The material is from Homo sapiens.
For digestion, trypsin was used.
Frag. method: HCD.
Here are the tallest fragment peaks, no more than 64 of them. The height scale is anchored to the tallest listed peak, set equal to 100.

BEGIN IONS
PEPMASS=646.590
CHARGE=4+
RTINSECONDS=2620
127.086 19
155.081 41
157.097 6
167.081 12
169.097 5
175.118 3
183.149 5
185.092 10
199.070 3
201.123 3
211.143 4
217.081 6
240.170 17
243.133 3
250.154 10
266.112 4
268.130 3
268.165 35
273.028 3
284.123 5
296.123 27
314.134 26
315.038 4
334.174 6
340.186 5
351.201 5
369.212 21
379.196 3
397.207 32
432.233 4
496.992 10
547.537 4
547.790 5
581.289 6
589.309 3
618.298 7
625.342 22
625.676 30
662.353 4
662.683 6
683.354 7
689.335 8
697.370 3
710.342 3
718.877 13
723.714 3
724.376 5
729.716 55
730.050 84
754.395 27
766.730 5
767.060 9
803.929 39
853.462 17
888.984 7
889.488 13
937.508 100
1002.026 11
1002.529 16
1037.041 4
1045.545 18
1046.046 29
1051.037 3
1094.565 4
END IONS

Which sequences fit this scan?
GPLEPSEPAVVAAARVGVGHAGEWAR (confident)

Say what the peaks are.
- 175.118: y1 +R
- 432.233: y3 +WA
- 618.298: y5 +GE
- 689.335: y6 +A
- 683.354: y13++
- 718.877: y14++ +A
- 754.395: y15++ +A
- 803.929: y16++ +V
- 853.462: y17++ +V
- 888.984: y18++ +A
- 937.508: y19++ +P
- 625.342: y19+++
- 1002.026: y20++ +E
- 1045.545: y21++ +S
- 697.370: y21+++
- 729.716: y22+++ +P
- 155.081: b2 +GP
- 268.165: b3 +L
- 397.207: b4 +E
- 581.289: b6 +PS
- 1037.041: y21-NH3++
- 250.154: b3-H2O
- 379.196: b4-H2O
- 127.086: a2
- 240.170: a3
- 369.212: a4
- 157.097: int. VG
- 167.081: int. PS-H2O
- 169.097: int. PA
- 183.149: int. PL-CO
- 185.092: int. PS
- 199.070: int. SE-H2O
- 211.143: int. PL
- 217.081: int. SE
- 243.133: int. LE
- 296.123: int. EPS-H2O
- 314.134: int. EPS
- 340.186: int. PLE
- 625.676: y19+++ isotope
- 730.050: y22+++ isotope
- 889.488: y18++ isotope
- 1002.529: y20++ isotope
- 1046.046: y21++ isotope

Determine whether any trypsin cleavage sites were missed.
Missed after R15; count 1.